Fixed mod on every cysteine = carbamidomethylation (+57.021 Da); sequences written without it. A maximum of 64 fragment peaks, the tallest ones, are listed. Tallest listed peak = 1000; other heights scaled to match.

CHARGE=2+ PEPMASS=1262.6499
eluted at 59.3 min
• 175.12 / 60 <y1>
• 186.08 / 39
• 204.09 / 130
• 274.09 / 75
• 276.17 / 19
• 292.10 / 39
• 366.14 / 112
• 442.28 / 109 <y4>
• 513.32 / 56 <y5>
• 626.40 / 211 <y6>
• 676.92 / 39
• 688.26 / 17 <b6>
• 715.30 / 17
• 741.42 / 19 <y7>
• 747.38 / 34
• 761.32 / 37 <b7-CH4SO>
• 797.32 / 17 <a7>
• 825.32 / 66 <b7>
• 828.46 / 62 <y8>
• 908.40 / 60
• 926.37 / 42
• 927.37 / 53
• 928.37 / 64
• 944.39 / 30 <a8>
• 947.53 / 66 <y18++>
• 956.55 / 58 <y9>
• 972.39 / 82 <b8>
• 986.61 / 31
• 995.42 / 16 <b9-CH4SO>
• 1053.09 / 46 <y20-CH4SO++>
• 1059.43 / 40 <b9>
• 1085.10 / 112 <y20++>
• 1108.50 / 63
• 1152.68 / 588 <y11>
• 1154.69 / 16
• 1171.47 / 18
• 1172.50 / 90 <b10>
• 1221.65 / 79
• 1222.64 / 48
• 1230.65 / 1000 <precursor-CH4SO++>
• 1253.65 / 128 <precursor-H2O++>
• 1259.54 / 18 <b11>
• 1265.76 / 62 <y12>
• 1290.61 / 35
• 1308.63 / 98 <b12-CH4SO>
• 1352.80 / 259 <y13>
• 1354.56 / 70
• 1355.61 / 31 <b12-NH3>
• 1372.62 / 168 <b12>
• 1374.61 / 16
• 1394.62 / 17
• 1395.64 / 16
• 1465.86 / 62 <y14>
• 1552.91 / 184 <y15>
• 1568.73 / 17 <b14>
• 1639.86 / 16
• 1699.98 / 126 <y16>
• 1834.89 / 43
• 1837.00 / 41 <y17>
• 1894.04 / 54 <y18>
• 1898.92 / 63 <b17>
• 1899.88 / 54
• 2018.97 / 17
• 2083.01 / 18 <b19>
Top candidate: [Gln->pyro-Glu]-QEDM[Oxidation]KGHFSISIPVKSDIAPVAR
Certainty: firm, 99%
Could also be: nothing close
Chemical formula: C111H178N30O35S
Monoisotopic mass: 2523.2792 Da
Error: +2.4 ppm
Bonds covered: 16 of 22
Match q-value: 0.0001
Taxon: Homo sapiens
Observed mass: 2523.285 Da

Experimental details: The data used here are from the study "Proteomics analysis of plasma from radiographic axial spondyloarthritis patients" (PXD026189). Sample origin: Homo sapiens. Sample conditions: material: depleted plasma; time: baseline; treatment: none (pre-treatment); clinical group: axial spondyloarthritis, non-responder. Digested with trypsin. The instrument was Q Exactive HF.